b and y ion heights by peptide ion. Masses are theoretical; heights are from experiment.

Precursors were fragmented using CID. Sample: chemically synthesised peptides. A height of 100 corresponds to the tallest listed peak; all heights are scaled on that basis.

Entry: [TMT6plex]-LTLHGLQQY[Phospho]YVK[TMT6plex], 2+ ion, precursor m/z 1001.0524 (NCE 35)
343.254 16 b(1)
376.276 64 y(1)
444.302 32 b(2)
475.344 19 y(2)
496.808 1 b(7)++
557.386 52 b(3)
560.837 6 b(8)++
569.281 2 y(6)++
638.407 27 y(3)
654.334 3 y(8)++
682.352 6 b(9)++
694.445 63 b(4)
722.863 11 y(9)++
751.466 29 b(5)
763.884 9 b(10)++
779.405 6 y(10)++
813.418 7 b(11)++
829.929 19 y(11)++
864.550 45 b(6)
881.437 21 y(4)
992.609 69 b(7)
1009.496 3 y(5)
1120.668 63 b(8)
1137.554 2 y(6)
1250.638 19 y(7)
1307.660 100 y(8)
1363.697 12 b(9)
1444.719 54 y(9)
1526.761 14 b(10)
1557.803 16 y(10)
1625.829 46 b(11)
1658.850 18 y(11)

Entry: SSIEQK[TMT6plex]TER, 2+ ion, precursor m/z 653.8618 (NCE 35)
288.155 7 b(3)
304.162 9 y(2)
381.737 17 y(4)++
405.209 16 y(3)
417.198 7 b(4)
445.766 100 y(5)++
451.761 8 b(6)++
502.285 13 b(7)++
510.288 16 y(6)++
545.257 18 b(5)
566.830 44 y(7)++
610.346 60 y(8)++
762.467 12 y(4)
890.526 13 y(5)
902.514 27 b(6)
1003.562 21 b(7)
1019.568 17 y(6)
1132.605 88 b(8)

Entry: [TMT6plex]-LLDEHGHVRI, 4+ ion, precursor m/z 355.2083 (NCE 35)
240.142 18 y(6)+++
283.156 60 y(7)+++
288.203 7 y(2)
291.180 11 y(5)++
321.498 16 y(8)+++
343.254 62 b(1)
344.521 24 b(7)+++
359.193 2 y(9)+++
359.709 9 y(6)++
387.271 16 y(3)
419.237 2 b(5)++
424.230 18 y(7)++
429.577 9 b(9)+++
456.338 20 b(2)
481.744 100 y(8)++
516.277 4 b(7)++
524.330 2 y(4)
538.286 2 y(9)++
571.365 67 b(3)
581.352 7 y(5)
700.408 2 b(4)

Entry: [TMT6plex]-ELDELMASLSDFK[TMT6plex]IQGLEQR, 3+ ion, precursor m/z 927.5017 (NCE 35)
303.178 10 y(2)
359.213 11 b(1)
365.696 2 y(6)++
432.220 2 y(3)
472.297 6 b(2)
545.304 2 y(4)
587.324 42 b(3)
600.867 3 y(8)++
602.326 12 y(5)
674.401 100 y(9)++
716.366 21 b(4)
730.384 10 y(6)
731.914 9 y(10)++
775.430 10 y(11)++
829.450 30 b(5)
831.972 7 y(12)++
843.468 15 y(7)
875.488 15 y(13)++
911.007 12 y(14)++
960.491 19 b(6)
969.518 27 b(13)++
976.527 12 y(15)++
1026.060 18 b(14)++
1031.528 15 b(7)
1033.069 15 y(16)++
1090.090 15 b(15)++
1097.591 44 y(17)++
1118.560 18 b(8)
1155.104 8 y(18)++
1175.142 8 b(17)++
1200.726 4 y(8)
1211.646 16 y(19)++
1231.644 6 b(9)
1239.664 33 b(18)++
1303.693 23 b(19)++
1318.676 3 b(10)
1347.795 7 y(9)
1433.703 21 b(11)
1462.822 3 y(10)
1549.854 5 y(11)
1580.771 2 b(12)
1662.938 2 y(12)
1749.970 2 y(13)
1821.007 1 y(14)

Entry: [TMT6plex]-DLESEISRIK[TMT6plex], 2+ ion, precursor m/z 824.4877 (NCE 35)
345.197 13 b(1)
376.276 17 y(1)
423.292 4 y(5)++
458.281 6 b(2)
487.813 1 y(6)++
489.360 10 y(2)
531.329 14 y(7)++
580.311 10 b(8)++
587.324 19 b(3)
595.851 2 y(8)++
636.854 3 b(9)++
645.461 8 y(3)
652.393 100 y(9)++
674.356 5 b(4)
732.493 8 y(4)
803.398 23 b(5)
845.577 15 y(5)
916.482 7 b(6)
974.620 5 y(6)
1003.515 3 b(7)
1061.652 23 y(7)
1159.616 9 b(8)
1190.694 8 y(8)
1272.700 9 b(9)
1303.778 12 y(9)

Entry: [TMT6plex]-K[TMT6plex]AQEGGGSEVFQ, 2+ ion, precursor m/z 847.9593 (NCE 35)
294.145 2 y(2)
393.213 2 y(3)
515.308 2 b(6)++
543.819 1 b(7)++
587.428 12 b(1)
651.856 70 b(9)++
658.465 3 b(2)
666.309 1 y(6)
701.391 99 b(10)++
723.331 2 y(7)
774.925 100 b(11)++
780.352 2 y(8)
786.524 3 b(3)
909.395 1 y(9)
915.566 8 b(4)
972.588 2 b(5)
1029.609 2 b(6)
1086.631 2 b(7)
1173.663 3 b(8)
1302.705 5 b(9)
1401.774 5 b(10)
1548.842 2 b(11)

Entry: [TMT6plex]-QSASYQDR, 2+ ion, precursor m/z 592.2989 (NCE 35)
175.119 20 y(1)
290.146 3 y(2)
358.229 29 b(1)
418.204 8 y(3)
445.261 13 b(2)
516.298 23 b(3)
581.268 4 y(4)
603.330 26 b(4)
668.300 12 y(5)
739.337 17 y(6)
766.393 28 b(5)
826.369 53 y(7)
894.452 25 b(6)
1009.479 100 b(7)

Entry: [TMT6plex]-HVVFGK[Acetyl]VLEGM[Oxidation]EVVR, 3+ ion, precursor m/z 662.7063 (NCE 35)
274.187 13 y(2)
283.187 1 b(3)++
367.229 3 b(1)
373.256 5 y(3)
385.232 2 b(5)++
418.203 6 y(7)++
466.298 1 b(2)
470.284 45 b(6)++
474.745 17 y(8)++
502.298 5 y(4)
519.819 100 b(7)++
524.279 15 y(9)++
565.366 6 b(3)
576.361 46 b(8)++
609.332 8 y(10)++
637.842 6 y(11)++
640.882 87 b(9)++
649.334 8 y(5)
706.355 35 y(6)
711.376 13 y(12)++
712.434 12 b(4)
742.910 9 b(11)++
760.911 1 y(13)++
807.432 10 b(12)++
810.445 3 y(14)++
835.398 19 y(7)
856.966 4 b(13)++
939.561 6 b(6)
948.482 21 y(8)
1038.630 7 b(7)
1047.550 4 y(9)
1151.714 1 b(8)

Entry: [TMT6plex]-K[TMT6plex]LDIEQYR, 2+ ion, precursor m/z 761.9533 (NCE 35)
338.182 2 y(2)
464.815 1 b(4)++
466.241 19 y(3)
529.337 6 b(5)++
587.428 14 b(1)
593.366 20 b(6)++
595.283 3 y(4)
674.897 10 b(7)++
700.512 6 b(2)
708.367 100 y(5)
815.539 93 b(3)
823.394 6 y(6)
928.623 4 b(4)
936.479 10 y(7)
1057.666 20 b(5)
1185.724 6 b(6)
1348.788 10 b(7)

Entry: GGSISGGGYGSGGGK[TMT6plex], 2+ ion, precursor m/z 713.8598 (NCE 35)
315.166 3 b(4)
376.276 16 y(1)
402.198 5 b(5)
433.297 23 y(2)
456.243 2 y(8)++
459.220 1 b(6)
484.754 1 y(9)++
490.319 13 y(3)
513.264 10 y(10)++
516.241 3 b(7)
547.340 28 y(4)
556.780 14 y(11)++
573.263 22 b(8)
613.322 16 y(12)++
634.372 29 y(5)
656.838 13 y(13)++
685.349 14 y(14)++
691.394 100 y(6)
736.326 12 b(9)
793.348 6 b(10)
854.457 30 y(7)
880.380 6 b(11)
911.478 15 y(8)
937.401 7 b(12)
968.500 19 y(9)
994.422 3 b(13)
1025.521 30 y(10)
1051.444 2 b(14)
1112.553 25 y(11)

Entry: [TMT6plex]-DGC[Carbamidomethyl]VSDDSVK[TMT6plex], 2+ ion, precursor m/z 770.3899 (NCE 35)
345.197 17 b(1)
376.276 24 y(1)
402.219 3 b(2)
475.344 5 y(2)
562.376 100 y(3)
661.318 12 b(4)
677.403 45 y(4)
748.350 9 b(5)
792.430 5 y(5)
863.377 48 b(6)
879.462 16 y(6)
978.531 83 y(7)
1065.436 7 b(8)
1138.561 2 y(8)
1164.504 10 b(9)
1195.583 22 y(9)